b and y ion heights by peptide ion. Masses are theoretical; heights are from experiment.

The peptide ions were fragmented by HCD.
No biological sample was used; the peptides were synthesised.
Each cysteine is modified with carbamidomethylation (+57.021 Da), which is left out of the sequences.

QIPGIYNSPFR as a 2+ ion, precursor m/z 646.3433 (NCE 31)
175.119 40 y_1
242.150 110 b_2
419.240 50 y_3
506.272 60 y_4
525.772 789 y_9²⁺
620.315 120 y_5
783.378 290 y_6
896.462 70 y_7
953.484 160 y_8
1050.537 999 y_9

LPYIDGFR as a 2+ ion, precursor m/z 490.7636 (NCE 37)
175.119 150 y_1
211.144 110 b_2
374.207 50 b_3
379.209 809 y_3
434.222 100 y_7²⁺
494.236 330 y_4
607.320 629 y_5
770.383 999 y_6
867.436 260 y_7

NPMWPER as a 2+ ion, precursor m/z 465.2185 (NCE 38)
175.119 579 y_1
212.103 80 b_2
304.162 90 y_2
343.143 80 b_3
401.214 999 y_3
587.294 839 y_4
718.334 360 y_5
815.387 60 y_6